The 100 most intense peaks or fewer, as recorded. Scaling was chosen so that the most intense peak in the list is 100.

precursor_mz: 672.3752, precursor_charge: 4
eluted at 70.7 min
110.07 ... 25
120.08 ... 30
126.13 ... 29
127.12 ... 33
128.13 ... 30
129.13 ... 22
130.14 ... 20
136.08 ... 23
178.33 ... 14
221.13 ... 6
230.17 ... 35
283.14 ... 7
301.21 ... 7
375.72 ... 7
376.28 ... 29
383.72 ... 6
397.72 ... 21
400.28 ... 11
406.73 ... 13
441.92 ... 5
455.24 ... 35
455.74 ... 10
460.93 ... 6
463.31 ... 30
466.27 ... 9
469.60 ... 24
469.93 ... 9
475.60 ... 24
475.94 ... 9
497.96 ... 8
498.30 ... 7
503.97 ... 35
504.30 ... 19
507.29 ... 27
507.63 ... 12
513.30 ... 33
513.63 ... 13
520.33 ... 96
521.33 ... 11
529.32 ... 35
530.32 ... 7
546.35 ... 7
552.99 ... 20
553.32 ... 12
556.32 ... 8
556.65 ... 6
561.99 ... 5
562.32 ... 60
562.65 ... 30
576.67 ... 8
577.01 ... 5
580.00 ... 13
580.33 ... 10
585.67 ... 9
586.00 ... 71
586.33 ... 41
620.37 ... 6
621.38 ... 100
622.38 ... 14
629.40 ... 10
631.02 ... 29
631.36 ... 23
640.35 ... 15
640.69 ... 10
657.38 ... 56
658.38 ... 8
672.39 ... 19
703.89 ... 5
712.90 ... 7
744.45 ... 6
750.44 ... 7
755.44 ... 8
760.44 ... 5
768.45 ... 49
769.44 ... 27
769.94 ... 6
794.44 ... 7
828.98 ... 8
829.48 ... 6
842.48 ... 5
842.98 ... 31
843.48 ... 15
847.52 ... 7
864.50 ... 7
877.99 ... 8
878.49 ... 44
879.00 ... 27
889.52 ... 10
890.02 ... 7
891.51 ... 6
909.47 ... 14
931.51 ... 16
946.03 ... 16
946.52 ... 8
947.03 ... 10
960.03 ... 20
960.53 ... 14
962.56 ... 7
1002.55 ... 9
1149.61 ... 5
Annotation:
376.28	y1 +K(+229.16)
463.31	y2 +S
520.33	y3 +G
621.38	y4 +T
768.45	y5 +F
931.51	y6 +Y
1002.55	y7 +A
1149.61	y8 +F
889.52	y12^2
301.21	b1 +(+229.16)-A
400.28	b2 +V
529.32	b3 +E
657.38	b4 +Q
794.44	b5 +H
397.72	b5^2
909.47	b6 +N(+0.98)
455.24	b6^2
441.92	b8^3 +GK(+229.16)
712.90	b9^2 +T
475.60	b9^3
513.30	b10^3 +I
842.98	b11^2 +F
562.32	b11^3
878.49	b12^2 +A
586.00	b12^3
960.03	b13^2 +Y
640.35	b13^3
750.44	y5-H2O
375.72	y5-H2O^2
703.89	b9-H2O^2
760.44	b10-H2O^2
631.36	N(+0.98)GK(+229.16)T internal
110.07	imm H
120.08	imm F
136.08	imm Y
230.17	intact tag
126.13	reporter
127.12	reporter
128.13	reporter
129.13	reporter
130.14	reporter
455.74	b6^2 13C
475.94	b9^3 13C
513.63	b10^3 13C
521.33	y3 13C
530.32	b3 13C
562.65	b11^3 13C
586.33	b12^3 13C
622.38	y4 13C
640.69	b13^3 13C
658.38	b4 13C
769.44	y5 13C
843.48	b11^2 13C
879.00	b12^2 13C
890.02	y12^2 13C
960.53	b13^2 13C
Best hit: (+229.16)-AVEQHN(+0.98)GK(+229.16)TIFAYFTGSK(+229.16)
Conf.: near certain, 99%
Chemical formula: C115[13C]12H195N26[15N]3O34
Calculated mass: 2685.4735 Da
Species: Homo sapiens

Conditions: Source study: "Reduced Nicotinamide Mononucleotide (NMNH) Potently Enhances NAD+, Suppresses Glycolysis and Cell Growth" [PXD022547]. Sample source (organism): Homo sapiens. Recorded for this sample: material: cultured cells. Proteolysis was carried out with trypsin. Spectra were acquired by HCD fragmentation; the instrument was Orbitrap Fusion Lumos.